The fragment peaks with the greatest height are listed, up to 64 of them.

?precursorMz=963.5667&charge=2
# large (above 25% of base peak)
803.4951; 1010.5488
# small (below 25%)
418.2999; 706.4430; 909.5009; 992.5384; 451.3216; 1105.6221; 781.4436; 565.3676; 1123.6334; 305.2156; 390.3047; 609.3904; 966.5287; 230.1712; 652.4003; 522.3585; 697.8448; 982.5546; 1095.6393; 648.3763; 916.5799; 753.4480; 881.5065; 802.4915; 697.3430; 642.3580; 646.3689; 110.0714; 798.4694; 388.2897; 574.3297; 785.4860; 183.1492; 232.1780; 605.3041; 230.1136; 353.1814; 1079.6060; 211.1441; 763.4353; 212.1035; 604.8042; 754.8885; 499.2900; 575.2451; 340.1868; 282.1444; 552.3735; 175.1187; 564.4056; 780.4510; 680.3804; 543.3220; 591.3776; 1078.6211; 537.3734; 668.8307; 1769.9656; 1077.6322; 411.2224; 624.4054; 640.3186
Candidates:
  (+304.21)-IFSEQTIPPSAK(+304.21): very high, 99%
Mods: a TMTpro tag on the N-terminus and a TMTpro tag on K12
Calculated monoisotopic mass: 1925.1119 Da
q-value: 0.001
From protein: Isocitrate dehydrogenase [NAD] subunit gamma, mitochondrial (IDH3G, P51553)
Organism: Homo sapiens
Cleavage: one end was not made by the enzyme
Residues the ladder does not order: none
Fragment matches: internal-IP-CO (183.1492), internal-IP (211.1441), internal-QT-H2O (212.1035), internal-QT (230.1136), internal-PPS (282.1444), intact tag (305.2156), internal-PPSA (353.1814), a1 (390.3047), b1 (418.2999), y1 (451.3216), y2 (522.3585), a2 (537.3734), b2 (565.3676), y3-H2O (591.3776), y3 (609.3904), a3 (624.4054), b3 (652.4003), y4 (706.4430), a4 (753.4480), b4-H2O (763.4353), b4 (781.4436), y5-H2O (785.4860), y5 (803.4951), a5 (881.5065), b5 (909.5009), y6 (916.5799), a6 (982.5546), b6-H2O (992.5384), b6 (1010.5488), a7 (1095.6393), b7-H2O (1105.6221), b7 (1123.6334)

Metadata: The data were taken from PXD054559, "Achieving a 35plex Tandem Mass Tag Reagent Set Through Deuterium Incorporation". Origin (species): Homo sapiens. The sample: material: cells. The digesting enzyme was trypsin. Method used for fragmentation: HCD.